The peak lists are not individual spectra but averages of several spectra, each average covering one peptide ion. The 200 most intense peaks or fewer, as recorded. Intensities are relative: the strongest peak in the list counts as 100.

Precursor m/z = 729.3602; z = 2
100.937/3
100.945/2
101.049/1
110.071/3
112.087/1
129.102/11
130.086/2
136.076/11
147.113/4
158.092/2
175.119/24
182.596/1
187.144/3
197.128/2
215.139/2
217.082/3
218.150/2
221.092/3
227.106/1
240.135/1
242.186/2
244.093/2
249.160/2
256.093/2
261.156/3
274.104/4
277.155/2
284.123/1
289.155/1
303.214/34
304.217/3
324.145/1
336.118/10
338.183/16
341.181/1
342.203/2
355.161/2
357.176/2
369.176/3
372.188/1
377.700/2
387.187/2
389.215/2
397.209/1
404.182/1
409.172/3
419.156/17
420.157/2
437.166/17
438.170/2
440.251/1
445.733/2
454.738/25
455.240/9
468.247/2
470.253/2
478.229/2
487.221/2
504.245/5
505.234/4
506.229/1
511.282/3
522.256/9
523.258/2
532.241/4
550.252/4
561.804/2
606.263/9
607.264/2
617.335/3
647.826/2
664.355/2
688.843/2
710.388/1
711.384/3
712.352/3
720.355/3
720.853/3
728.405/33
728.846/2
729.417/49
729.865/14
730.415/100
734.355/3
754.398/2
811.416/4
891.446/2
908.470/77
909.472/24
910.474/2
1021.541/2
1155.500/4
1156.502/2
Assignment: YGDTIPGHQADKR
Estimated probability: 0.99
Chemical formula: C62H96N20O21; Source protein: Succinate-semialdehyde dehydrogenase [NADP(+)] GabD (gabD, P25526); Location: 127-139; Organism: Escherichia coli; Order taken from the database: Q9-D11
What each peak is:
175.119 y1
303.214 y2
617.335 y5
754.398 y6
377.700 y6^2
811.416 y7
908.470 y8
454.738 y8^2
511.282 y9^2
561.804 y10^2
647.826 y12^2
221.092 b2
336.118 b3
437.166 b4
550.252 b5
1155.500 b11
158.092 y1-NH3
397.209 y7-H2O^2
891.446 y8-NH3
445.733 y8-H2O^2
419.156 b4-H2O
532.241 b5-H2O
409.172 a4
522.256 a5
720.355 precursor-H2O^2
187.144 internal TI-CO
197.128 internal TI-H2O
215.139 internal TI
217.082 internal DT
256.093 internal GDT-H2O
274.104 internal GDT
387.187 internal GDTI
606.263 internal PGHQAD
110.071 immonium H
112.087 immonium R-NH3
136.076 immonium Y
304.217 y2 isotope
420.157 b4-H2O isotope
438.170 b4 isotope
455.240 y8^2 isotope
523.258 a5 isotope
607.264 internal PGHQAD isotope
720.853 precursor-H2O^2 isotope
909.472 y8 isotope
910.474 y8 2nd isotope
1156.502 b11 isotope

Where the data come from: Species: Escherichia coli. Fragmentation method: HCD.